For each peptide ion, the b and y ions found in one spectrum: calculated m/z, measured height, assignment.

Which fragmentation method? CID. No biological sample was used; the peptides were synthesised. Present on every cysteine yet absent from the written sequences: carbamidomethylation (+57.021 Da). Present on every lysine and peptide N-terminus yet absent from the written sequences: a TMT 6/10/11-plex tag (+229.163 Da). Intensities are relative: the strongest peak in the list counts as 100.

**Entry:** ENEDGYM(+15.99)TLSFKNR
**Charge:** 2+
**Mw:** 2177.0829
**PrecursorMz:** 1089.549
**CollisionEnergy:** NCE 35
peak_mz|I %|Annotation
359.213|4.0|b1
473.256|3.0|b2
602.298|10.0|b3
646.420|3.0|y3
717.325|100.0|b4
731.390|17.0|y10^2
774.347|2.0|b5
788.903|3.0|y11^2
793.488|4.0|y4
880.520|11.0|y5
910.446|11.0|y13^2
937.410|7.0|b6
945.471|1.0|b12^2
993.604|6.0|y6
1002.493|4.0|b13^2
1094.652|4.0|y7
1185.493|1.0|b8
1241.687|3.0|y8
1298.577|5.0|b9
1385.609|1.0|b10
1404.751|1.0|y9
1461.772|58.0|y10
1532.678|1.0|b11
1576.799|5.0|y11
1819.885|2.0|y13
1889.936|1.0|b12

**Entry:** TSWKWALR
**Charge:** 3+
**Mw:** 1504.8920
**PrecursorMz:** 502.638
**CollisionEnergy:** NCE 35
peak_mz|I %|Annotation
175.119|24.0|y1
288.203|3.0|y2
331.218|4.0|b1
359.240|3.0|y3
418.250|4.0|b2
451.792|3.0|y5^2
481.297|93.0|b4^2
545.319|26.0|y4
574.337|31.0|b5^2
588.348|16.0|y7^2
604.329|2.0|b3
609.855|100.0|b6^2
666.397|69.0|b7^2
1175.689|2.0|y7

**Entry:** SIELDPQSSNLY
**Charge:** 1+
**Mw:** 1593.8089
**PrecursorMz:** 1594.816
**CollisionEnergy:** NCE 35
peak_mz|I %|Annotation
559.329|8.0|b3
672.413|6.0|b4
787.440|100.0|b5
808.384|7.0|y7
1012.551|6.0|b7
1099.583|4.0|b8
1186.615|4.0|b9
1300.658|15.0|b10
1413.742|30.0|b11

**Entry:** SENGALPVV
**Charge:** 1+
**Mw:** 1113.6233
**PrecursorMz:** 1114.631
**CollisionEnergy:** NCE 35
peak_mz|I %|Annotation
446.245|2.0|b2
560.288|3.0|b3
617.309|5.0|b4
688.346|40.0|b5
801.430|100.0|b6
898.483|3.0|b7
997.552|25.0|b8

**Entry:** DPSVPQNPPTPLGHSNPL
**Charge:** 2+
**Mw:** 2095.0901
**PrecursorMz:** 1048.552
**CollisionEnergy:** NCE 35
peak_mz|I %|Annotation
345.197|28.0|b1
442.250|1.0|b2
529.282|13.0|b3
567.289|2.0|y5
624.310|6.0|y6
628.350|71.0|b4
725.403|2.0|b5
734.881|2.0|y14^2
827.931|2.0|y16^2
834.447|40.0|y8
853.462|14.0|b6
876.457|8.0|y17^2
877.457|17.0|b15^2
934.479|75.0|b16^2
935.495|6.0|y9
967.505|100.0|b7
983.005|9.0|b17^2
1032.547|4.0|y10
1064.557|4.0|b8
1129.600|99.0|y11
1161.610|2.0|b9
1243.643|8.0|y12
1262.658|22.0|b10
1468.754|61.0|y14
1472.795|8.0|b12
1529.816|4.0|b13
1567.823|2.0|y15
1751.907|25.0|y17
1753.907|2.0|b15